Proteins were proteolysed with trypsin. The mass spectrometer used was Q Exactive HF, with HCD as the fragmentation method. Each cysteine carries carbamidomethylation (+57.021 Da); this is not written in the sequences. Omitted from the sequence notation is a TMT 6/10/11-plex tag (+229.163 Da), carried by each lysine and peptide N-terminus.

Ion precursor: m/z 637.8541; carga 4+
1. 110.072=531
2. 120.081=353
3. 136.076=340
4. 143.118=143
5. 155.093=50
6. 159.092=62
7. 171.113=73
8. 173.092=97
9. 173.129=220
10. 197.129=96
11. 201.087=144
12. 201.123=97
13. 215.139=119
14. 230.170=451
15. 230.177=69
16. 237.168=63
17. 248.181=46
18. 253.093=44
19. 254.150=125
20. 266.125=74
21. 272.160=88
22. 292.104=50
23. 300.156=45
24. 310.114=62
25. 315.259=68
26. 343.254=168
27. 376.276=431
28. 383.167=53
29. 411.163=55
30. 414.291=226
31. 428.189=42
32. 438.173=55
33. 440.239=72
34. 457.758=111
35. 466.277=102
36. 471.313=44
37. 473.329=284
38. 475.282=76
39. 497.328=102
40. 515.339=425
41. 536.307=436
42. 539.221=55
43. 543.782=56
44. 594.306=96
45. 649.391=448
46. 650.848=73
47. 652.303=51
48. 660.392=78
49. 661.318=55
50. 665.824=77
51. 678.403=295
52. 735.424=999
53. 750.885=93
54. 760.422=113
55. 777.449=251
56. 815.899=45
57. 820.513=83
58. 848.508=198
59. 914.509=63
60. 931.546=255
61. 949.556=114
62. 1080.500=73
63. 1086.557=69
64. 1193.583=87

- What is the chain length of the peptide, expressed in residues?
  19 residues in total.

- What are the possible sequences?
  LATYGITVAELTGDHQLCK, near certain, 99%

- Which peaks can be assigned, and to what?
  {"110.072": "imm. H", "136.076": "imm. Y", "143.118": "internal-GI-CO", "171.113": "internal-GI", "173.092": "internal-AT", "173.129": "internal-TV-CO", "197.129": "internal-IT-H2O", "201.087": "internal-AE", "201.123": "internal-TV", "215.139": "internal-IT", "230.170": "intact tag", "253.093": "internal-DH", "254.150": "internal-GIT-H2O", "266.125": "internal-HQ", "272.160": "internal-GIT", "300.156": "internal-VAE", "310.114": "internal-GDH", "315.259": "a1+", "343.254": "b1+", "376.276": "y1+", "411.163": "internal-TGDH", "414.291": "b2+", "438.173": "internal-GDHQ", "457.758": "y5++", "497.328": "b3-H2O+", "515.339": "b3+", "536.307": "y2+", "543.782": "y7++", "594.306": "y8++", "649.391": "y3+", "650.848": "y9++", "660.392": "b4-H2O+", "678.403": "b4+", "735.424": "b5+", "750.885": "y11++", "760.422": "y4-NH3+", "777.449": "y4+", "820.513": "a6+", "848.508": "b6+", "914.509": "y5+", "931.546": "b7-H2O+", "949.556": "b7+", "1086.557": "y7+"}

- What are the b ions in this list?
  b1, b2, b3, b4, b5, b6 and b7.

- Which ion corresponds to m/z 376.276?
  m/z: 376.276 | Ion: y1+ | Description: the last residue (K), charge 1+

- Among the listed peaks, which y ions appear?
  y1, y2, y3, y4, y5, y7, y8, y9 and y11.